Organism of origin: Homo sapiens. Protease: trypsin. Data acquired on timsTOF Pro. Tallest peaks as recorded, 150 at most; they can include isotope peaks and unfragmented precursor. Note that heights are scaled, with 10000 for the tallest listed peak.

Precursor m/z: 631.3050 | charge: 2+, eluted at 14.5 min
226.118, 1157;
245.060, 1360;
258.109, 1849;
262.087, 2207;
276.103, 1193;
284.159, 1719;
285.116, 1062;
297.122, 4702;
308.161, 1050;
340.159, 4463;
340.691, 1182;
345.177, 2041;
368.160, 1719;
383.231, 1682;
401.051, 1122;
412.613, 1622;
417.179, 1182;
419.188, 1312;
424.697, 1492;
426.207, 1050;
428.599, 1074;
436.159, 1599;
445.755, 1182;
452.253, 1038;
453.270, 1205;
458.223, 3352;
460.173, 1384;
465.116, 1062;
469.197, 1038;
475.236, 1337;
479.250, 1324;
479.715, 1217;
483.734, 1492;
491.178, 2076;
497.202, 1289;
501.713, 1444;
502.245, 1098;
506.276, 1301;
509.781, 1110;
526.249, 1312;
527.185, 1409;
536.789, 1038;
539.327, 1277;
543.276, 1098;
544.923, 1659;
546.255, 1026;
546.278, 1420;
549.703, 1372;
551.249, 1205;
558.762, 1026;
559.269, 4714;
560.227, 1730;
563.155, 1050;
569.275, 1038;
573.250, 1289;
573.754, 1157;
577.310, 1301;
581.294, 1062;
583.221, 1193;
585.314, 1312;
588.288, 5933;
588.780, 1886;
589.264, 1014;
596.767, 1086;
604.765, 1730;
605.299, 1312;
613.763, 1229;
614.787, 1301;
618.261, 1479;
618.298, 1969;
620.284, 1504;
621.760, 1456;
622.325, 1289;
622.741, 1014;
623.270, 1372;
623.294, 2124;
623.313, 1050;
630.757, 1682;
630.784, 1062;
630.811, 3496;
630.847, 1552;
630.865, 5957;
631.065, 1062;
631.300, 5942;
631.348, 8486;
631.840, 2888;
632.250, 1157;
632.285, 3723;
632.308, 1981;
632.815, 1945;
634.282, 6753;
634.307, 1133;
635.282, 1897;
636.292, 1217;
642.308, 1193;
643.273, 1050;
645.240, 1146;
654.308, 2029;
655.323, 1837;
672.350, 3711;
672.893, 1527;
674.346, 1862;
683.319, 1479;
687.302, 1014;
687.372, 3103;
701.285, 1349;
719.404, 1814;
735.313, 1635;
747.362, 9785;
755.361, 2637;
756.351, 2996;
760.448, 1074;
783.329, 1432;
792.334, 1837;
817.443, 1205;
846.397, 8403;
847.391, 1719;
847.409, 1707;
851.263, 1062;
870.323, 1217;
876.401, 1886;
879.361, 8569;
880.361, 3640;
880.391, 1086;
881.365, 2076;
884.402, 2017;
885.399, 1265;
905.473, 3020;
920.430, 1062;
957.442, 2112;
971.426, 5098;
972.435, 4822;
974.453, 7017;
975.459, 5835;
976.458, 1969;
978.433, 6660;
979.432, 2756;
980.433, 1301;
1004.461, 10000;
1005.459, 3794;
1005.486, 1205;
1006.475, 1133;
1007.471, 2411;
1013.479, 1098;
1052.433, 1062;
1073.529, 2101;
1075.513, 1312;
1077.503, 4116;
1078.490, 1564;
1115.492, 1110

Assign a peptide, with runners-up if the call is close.
STVQC(+71.04)LTC(+71.04)HK (almost certain)

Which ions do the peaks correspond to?
846.397 y6
974.453 y7
978.433 b8
975.459 y7 iso1
559.269 y4
672.350 y5
458.223 y3
979.432 b8 iso1
957.442 y7-17
1073.529 y8
976.458 y7 iso2
655.323 y5-17
980.433 b8 iso2
1115.492 b9

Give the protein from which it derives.
Ubiquitin carboxyl-terminal hydrolase 8 (USP8, P40818), residues 932 to 941.